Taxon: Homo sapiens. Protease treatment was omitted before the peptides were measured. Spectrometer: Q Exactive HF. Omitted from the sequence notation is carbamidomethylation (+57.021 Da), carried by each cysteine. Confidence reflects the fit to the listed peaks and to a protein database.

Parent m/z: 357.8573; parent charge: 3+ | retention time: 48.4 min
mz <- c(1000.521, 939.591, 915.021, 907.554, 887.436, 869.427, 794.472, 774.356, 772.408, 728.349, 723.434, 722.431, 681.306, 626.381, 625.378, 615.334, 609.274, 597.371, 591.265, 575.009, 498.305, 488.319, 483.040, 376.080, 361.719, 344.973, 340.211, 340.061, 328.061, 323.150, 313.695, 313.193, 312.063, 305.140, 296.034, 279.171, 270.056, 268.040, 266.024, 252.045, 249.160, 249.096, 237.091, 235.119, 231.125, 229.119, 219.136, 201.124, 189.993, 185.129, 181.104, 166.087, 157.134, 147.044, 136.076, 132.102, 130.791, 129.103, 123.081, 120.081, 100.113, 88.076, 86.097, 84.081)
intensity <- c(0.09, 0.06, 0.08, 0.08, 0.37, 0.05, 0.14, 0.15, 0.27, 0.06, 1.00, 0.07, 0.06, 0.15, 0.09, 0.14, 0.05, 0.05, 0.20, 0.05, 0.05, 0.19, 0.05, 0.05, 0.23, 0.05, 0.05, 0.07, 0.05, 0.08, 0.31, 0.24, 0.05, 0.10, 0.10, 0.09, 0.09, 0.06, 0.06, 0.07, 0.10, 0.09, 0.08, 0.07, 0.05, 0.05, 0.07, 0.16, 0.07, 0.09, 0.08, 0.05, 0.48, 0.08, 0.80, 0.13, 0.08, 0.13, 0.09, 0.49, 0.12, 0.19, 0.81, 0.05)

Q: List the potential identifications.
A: ALDGGNKHFL
How sure: 99%

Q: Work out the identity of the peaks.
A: 86.097 [immonium L/I]; 120.081 [immonium F]; 157.134 [a2+]; 887.436 [y8+]; 772.408 [y7+]; 132.102 [y1+]; 279.171 [y2+]; 185.129 [b2+]; 1000.521 [y9+]; 869.427 [y8-H2O+]; 84.081 [immonium K-NH3]

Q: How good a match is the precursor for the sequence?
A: We calculate m/z 357.8576, so the error is -0.8 ppm.

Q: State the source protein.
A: Melanocyte protein PMEL (PMEL, P40967), residues 224 to 233.

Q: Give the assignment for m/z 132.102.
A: The signal at m/z 132.102 corresponds to y1+, namely the last residue (L), charge 1+.

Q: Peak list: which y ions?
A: y1, y2, y7, y8 and y9.